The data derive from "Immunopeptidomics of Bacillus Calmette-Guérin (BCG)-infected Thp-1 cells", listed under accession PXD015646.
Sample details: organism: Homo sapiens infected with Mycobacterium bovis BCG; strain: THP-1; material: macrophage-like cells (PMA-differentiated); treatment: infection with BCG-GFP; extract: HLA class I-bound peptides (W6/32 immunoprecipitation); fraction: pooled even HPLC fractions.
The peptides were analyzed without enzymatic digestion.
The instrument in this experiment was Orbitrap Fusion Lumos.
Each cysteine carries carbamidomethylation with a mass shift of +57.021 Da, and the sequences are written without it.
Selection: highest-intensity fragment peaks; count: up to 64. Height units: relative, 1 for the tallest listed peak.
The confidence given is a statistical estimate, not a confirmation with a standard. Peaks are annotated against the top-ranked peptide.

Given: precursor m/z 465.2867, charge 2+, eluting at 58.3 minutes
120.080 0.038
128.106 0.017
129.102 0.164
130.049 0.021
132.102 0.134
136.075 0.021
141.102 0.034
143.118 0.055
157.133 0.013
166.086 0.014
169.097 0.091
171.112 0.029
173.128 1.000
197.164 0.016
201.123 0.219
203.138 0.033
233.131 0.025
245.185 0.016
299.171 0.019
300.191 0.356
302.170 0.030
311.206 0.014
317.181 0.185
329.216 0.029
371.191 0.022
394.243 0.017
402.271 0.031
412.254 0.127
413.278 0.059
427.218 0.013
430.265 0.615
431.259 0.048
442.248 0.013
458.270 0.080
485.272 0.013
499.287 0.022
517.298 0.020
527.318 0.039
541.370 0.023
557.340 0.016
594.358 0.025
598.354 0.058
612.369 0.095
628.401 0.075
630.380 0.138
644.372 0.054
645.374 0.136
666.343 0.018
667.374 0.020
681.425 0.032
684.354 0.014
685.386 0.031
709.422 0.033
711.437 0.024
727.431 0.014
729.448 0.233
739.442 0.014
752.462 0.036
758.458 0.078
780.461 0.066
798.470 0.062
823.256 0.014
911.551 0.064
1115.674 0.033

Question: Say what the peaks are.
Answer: 132.102 -> y1 | 203.138 -> y2 | 300.191 -> y3 | 413.278 -> y4 | 541.370 -> y5 | 628.401 -> y6 | 729.448 -> y7 | 201.123 -> b2 | 302.170 -> b3 | 517.298 -> b5 | 630.380 -> b6 | 727.431 -> b7 | 798.470 -> b8 | 711.437 -> y7-H2O | 371.191 -> b4-H2O | 499.287 -> b5-H2O | 612.369 -> b6-H2O | 709.422 -> b7-H2O | 780.461 -> b8-H2O | 173.128 -> a2 | 141.102 -> PA-CO internal | 169.097 -> PA internal | 299.171 -> TSK-H2O internal | 311.206 -> SKI-H2O internal | 317.181 -> TSK internal | 329.216 -> SKI internal | 430.265 -> LTSK internal

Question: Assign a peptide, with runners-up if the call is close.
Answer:
* SLTSKIPAL, 0.99